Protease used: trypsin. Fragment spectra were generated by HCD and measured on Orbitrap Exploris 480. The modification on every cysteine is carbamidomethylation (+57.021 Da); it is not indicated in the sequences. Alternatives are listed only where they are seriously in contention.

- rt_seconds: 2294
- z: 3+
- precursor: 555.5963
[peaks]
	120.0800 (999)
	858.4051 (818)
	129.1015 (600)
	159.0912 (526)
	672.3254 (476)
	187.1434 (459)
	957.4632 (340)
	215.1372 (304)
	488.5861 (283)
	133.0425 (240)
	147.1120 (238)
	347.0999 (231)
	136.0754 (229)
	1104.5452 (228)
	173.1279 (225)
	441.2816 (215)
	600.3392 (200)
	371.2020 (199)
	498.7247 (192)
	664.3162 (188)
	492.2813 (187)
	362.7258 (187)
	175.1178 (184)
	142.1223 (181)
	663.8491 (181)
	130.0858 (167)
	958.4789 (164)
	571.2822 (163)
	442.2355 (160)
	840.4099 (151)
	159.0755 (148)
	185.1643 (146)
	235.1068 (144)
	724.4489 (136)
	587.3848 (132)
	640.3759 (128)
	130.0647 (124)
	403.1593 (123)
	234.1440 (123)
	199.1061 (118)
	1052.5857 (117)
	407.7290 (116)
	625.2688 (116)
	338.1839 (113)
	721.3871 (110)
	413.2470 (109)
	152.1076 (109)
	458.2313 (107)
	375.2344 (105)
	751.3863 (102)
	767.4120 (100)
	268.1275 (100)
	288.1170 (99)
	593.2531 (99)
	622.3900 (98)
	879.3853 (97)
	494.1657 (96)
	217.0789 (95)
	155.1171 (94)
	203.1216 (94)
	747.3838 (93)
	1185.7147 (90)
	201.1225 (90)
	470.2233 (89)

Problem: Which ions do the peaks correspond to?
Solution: y1 +K (147.11), y2 +S (234.14), y3 +H (371.20), y4 +A (442.24), y5 +E (571.28), y6 +T (672.33), y7 +W (858.41), y8 +V (957.46), y9 +F (1104.55), b2 +LT (215.14), y1-H2O (129.10), y1-NH3 (130.09), a2 (187.14), int(TD) (217.08), int(TDA) (288.12), int(DAC) (347.10), int(DACF) (494.17), int(CFVW) (593.25), immonium F (120.08), immonium C(cam) (133.04), immonium W (159.09)

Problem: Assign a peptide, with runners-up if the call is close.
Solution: {"LTDACFVWTEAHSK": "99%"}

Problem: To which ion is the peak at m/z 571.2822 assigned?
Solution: Peak m/z 571.2822 -> y5: the last 5 residues (EAHSK), charge 1+.

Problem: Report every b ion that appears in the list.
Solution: b2.

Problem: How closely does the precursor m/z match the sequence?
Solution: The theoretical m/z is 555.5961, which gives an error of +0.4 ppm.